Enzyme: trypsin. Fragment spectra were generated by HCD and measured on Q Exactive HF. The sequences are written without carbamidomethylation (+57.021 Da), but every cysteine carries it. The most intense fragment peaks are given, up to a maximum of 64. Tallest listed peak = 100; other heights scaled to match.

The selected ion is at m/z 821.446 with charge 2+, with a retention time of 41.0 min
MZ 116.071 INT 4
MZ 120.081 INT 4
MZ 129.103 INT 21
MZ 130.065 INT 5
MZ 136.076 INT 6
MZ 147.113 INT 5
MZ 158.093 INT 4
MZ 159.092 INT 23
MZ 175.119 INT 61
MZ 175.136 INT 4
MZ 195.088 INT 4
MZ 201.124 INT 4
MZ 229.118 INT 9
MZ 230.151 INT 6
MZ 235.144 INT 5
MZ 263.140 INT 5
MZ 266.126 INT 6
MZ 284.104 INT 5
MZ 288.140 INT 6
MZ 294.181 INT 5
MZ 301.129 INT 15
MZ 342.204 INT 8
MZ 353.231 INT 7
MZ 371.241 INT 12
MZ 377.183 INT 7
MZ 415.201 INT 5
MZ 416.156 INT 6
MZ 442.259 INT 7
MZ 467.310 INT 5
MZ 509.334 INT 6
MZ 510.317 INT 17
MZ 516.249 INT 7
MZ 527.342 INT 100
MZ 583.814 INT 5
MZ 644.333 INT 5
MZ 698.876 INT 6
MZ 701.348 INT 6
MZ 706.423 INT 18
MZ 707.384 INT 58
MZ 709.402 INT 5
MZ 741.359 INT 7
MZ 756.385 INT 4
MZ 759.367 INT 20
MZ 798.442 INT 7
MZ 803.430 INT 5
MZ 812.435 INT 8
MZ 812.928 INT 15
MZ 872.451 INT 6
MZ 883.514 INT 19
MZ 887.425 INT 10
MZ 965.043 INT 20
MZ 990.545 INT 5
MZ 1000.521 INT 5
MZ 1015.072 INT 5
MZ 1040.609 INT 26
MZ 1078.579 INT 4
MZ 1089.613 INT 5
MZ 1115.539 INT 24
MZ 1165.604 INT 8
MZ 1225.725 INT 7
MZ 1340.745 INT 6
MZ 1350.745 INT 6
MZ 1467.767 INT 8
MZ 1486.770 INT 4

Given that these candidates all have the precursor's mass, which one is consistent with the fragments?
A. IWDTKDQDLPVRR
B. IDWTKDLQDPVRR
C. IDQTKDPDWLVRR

IDWTKDLQDPVRR, labeled B.

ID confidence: strong
Labelled peaks: 158.093 [y(1)-NH3] | 159.092 [W immonium] | 175.119 [y(1)] | 201.124 [a(2)] | 229.118 [b(2)] | 230.151 [internal TK] | 353.231 [internal PVR] | 415.201 [b(3)] | 442.259 [y(7)(2+)] | 509.334 [y(4)-H2O] | 510.317 [y(4)-NH3] | 516.249 [b(4)] | 527.342 [y(4)] | 698.876 [y(11)-NH3(2+)] | 707.384 [y(11)(2+)] | 741.359 [b(6)-H2O] | 756.385 [y(12)-NH3(2+)] | 759.367 [b(6)] | 812.435 [precursor-H2O(2+)] | 812.928 [precursor-NH3(2+)] | 872.451 [b(7)] | 883.514 [y(7)] | 1000.521 [b(8)] | 1115.539 [b(9)] | 1467.767 [b(12)]